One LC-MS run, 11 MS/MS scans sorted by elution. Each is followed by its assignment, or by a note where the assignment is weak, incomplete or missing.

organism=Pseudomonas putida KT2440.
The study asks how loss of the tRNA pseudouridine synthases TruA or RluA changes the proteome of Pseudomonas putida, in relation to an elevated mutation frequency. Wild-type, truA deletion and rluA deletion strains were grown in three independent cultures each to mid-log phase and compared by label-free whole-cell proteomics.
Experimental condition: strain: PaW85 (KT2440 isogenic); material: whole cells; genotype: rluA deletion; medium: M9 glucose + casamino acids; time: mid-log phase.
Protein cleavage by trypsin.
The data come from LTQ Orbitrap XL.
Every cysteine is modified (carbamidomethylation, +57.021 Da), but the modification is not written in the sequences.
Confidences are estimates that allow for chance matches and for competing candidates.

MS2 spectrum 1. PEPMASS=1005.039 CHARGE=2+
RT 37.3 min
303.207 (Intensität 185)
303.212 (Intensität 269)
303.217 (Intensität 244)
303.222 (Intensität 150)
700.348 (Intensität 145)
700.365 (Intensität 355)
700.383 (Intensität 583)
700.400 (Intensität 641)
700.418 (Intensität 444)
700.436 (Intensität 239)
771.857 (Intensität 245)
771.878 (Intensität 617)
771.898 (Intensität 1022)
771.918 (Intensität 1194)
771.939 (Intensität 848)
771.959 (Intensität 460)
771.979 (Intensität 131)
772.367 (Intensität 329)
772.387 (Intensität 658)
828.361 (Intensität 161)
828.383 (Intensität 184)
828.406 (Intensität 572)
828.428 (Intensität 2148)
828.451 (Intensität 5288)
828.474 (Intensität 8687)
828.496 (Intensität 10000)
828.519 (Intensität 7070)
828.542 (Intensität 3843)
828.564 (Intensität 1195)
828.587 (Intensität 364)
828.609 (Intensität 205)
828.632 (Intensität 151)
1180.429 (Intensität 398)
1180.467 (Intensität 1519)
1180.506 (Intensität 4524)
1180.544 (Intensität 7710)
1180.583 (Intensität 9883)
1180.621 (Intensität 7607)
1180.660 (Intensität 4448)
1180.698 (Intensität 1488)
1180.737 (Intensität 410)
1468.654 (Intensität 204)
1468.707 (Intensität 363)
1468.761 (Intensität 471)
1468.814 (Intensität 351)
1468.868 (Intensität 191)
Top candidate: not identified

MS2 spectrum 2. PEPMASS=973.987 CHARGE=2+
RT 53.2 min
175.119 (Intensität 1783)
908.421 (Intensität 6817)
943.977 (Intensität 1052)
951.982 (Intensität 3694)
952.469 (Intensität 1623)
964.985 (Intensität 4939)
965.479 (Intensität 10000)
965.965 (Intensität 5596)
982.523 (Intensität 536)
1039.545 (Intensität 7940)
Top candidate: unassigned

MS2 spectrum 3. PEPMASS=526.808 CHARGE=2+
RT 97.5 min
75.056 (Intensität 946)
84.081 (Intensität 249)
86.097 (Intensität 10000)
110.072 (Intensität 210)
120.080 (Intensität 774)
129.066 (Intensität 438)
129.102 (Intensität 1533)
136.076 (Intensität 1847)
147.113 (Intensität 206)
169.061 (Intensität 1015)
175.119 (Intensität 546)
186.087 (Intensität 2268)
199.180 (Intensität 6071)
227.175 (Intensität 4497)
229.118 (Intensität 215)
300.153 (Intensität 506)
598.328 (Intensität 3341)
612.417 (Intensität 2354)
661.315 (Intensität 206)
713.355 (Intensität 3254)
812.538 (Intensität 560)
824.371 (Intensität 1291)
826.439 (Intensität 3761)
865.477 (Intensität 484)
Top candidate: ILLDAPAPSR
Assignment confidence: 80%
Competing matches: something else [20%]
What each peak is: y1 at 175.119, y6 at 598.328, y7 at 713.355, y8 at 826.439, b2 at 227.175, a2 at 199.180, int(LD) at 229.118, int(LDA) at 300.153, imm. L/I at 86.097

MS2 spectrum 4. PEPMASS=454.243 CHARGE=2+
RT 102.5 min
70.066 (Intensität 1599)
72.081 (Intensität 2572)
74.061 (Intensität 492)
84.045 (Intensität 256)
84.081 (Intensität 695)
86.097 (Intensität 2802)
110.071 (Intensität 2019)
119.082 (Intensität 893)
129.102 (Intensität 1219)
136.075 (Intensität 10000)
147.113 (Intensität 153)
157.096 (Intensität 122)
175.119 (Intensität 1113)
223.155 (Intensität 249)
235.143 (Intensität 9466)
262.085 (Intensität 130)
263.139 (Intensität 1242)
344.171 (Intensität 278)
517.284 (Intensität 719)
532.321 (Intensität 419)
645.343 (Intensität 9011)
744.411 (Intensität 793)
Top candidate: YVGAGVWR
Assignment confidence: 80%
Competing matches: something else [20%]
What each peak is: y1 at 175.119, y4 at 517.284, y6 at 645.343, y7 at 744.411, b2 at 263.139, y2-NH3 at 344.171, a2 at 235.143, int(VG-CO) at 129.102, int(VG) at 157.096, imm. V at 72.081, imm. Y at 136.075

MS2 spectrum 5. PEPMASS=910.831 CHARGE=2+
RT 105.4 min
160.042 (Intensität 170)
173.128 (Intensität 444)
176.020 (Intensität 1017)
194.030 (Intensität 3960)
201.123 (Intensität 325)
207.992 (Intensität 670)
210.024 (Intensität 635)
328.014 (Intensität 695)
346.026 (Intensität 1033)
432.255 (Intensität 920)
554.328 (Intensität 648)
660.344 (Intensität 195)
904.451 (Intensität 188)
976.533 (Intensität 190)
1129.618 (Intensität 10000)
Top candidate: no reliable match

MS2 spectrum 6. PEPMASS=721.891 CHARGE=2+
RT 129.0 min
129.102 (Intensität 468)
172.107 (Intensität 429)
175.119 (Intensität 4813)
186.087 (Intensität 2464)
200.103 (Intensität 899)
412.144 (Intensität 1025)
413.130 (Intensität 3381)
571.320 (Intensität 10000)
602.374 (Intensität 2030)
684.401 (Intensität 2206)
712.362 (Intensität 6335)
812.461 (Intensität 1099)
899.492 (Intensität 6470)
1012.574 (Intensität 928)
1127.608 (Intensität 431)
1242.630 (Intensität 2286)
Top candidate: no confident match
Seems to contain ions of: QADDLSQLPLADR (2+), giving y1 at 175.119, b2 at 200.103, y5 at 571.320, y6 at 684.401, y7 at 812.461, y8 at 899.492, y9 at 1012.574, y10 at 1127.608, y11 at 1242.630

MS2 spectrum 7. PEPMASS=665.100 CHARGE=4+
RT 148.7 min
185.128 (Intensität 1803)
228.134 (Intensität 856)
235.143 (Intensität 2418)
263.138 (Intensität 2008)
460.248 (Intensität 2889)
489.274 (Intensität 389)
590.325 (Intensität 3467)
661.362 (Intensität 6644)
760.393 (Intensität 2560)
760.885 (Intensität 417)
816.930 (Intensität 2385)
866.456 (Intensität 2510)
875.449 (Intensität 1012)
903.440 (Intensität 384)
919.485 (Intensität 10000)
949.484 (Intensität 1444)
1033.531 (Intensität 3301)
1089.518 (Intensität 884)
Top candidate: FGEDRANIWKPVLQQDVATQSVR
Assignment confidence: 70%
Competing matches: FGEDRANIWKPVLEQNVATQSVR [15%]
What each peak is, assuming the first: y4 at 489.274, y5 at 590.325, y6 at 661.362, y8 at 875.449, b8 at 903.440, b9 at 1089.518, b16^2 at 949.484

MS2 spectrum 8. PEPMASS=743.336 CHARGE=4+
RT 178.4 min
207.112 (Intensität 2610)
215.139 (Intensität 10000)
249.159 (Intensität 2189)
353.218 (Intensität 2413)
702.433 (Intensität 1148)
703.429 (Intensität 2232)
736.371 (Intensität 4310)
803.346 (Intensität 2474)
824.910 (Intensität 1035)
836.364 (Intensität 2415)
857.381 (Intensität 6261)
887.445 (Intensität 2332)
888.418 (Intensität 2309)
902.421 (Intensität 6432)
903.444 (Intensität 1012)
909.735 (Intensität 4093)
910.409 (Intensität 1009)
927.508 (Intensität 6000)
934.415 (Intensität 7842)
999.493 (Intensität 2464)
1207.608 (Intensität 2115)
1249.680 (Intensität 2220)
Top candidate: no reliable match

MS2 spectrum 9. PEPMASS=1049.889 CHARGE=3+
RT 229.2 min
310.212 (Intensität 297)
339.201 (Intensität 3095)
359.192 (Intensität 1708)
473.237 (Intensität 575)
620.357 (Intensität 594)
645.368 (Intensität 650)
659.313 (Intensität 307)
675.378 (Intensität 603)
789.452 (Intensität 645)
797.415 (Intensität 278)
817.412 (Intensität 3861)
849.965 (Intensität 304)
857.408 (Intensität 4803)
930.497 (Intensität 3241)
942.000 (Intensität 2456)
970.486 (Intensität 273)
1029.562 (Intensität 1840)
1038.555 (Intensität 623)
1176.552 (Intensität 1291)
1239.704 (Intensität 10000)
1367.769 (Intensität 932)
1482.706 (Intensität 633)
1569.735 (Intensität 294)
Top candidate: EGAQQLGLQLMDSPTPIQPIVIGDSAQALR with an M+1 precursor
Assignment confidence: 90%
Stretches of unproven order: E1-L8, Q9-L10, M11-T15, P16-I17, P19-I20, G23-D24, S25-R30
What each peak is: y6 at 645.368, y8 at 817.412, y9 at 930.497, y10 at 1029.562, y12 at 1239.704, y12^2 at 620.357, y13 at 1367.769, y15^2 at 789.452, b8 at 797.415, b10 at 1038.555, b15 at 1569.735, y13-H2O^2 at 675.378, int(PIV) at 310.212, int(PIQ) at 339.201

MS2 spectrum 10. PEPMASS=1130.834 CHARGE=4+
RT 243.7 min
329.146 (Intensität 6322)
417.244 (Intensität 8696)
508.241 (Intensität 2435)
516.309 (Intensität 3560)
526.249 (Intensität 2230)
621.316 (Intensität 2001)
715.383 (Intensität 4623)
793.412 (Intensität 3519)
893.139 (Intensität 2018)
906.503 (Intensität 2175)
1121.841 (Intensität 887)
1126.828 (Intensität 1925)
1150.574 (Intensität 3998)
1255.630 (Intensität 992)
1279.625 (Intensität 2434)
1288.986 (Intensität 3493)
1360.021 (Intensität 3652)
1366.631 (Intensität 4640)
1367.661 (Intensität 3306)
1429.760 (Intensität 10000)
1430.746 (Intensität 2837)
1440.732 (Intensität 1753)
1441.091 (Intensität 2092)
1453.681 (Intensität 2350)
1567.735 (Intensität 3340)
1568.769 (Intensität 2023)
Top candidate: unassigned

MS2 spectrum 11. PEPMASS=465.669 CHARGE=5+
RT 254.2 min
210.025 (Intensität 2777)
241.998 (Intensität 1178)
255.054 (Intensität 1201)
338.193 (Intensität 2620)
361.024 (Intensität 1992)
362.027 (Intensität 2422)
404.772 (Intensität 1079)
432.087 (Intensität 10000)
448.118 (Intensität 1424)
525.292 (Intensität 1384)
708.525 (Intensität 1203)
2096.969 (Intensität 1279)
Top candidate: unassigned